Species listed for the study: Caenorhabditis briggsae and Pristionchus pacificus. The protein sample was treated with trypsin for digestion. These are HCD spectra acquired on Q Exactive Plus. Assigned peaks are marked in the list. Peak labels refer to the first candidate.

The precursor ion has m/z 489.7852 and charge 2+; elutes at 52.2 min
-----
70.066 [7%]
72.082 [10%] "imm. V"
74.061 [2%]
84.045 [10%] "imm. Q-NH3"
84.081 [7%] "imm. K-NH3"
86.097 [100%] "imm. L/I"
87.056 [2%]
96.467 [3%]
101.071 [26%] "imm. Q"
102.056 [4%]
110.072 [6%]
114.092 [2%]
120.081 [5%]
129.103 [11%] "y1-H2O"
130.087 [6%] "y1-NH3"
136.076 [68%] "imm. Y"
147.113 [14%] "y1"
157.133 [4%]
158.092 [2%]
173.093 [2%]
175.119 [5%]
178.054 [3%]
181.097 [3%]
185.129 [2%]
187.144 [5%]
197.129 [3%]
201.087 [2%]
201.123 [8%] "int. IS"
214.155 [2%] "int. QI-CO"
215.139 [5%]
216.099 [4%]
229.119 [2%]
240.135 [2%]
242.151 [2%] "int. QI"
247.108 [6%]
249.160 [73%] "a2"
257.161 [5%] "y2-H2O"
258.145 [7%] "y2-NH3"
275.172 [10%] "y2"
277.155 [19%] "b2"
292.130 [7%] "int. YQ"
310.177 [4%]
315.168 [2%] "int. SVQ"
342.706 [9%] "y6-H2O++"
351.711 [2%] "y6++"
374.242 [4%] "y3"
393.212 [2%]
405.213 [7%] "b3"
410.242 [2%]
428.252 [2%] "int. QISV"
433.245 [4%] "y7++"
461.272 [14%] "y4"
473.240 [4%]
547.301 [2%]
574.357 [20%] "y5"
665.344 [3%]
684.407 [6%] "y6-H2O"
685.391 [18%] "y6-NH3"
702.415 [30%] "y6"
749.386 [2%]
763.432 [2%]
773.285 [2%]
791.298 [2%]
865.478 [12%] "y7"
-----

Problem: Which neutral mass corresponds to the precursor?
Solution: The m/z less the proton mass (1.00728), all multiplied by 2, is 977.556 Da.

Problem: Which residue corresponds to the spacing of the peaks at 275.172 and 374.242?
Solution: A gap of 99.070 fits valine (V), residue mass 99.068.

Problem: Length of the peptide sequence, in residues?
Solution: 8 residues long.

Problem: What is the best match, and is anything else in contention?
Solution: LYQISVQK
Probability correct: 99%

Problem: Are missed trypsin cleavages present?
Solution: There are none.

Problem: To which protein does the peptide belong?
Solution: Large ribosomal subunit protein uL23 N-terminal domain-containing protein (WBGene00304403, A0A8R1Z8S4, Pristionchus pacificus), residues 117 to 124.

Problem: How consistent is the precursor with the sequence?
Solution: Against the calculated m/z of 489.7846, the error is +1.3 ppm.

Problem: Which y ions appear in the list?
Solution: y1, y2, y3, y4, y5, y6 and y7.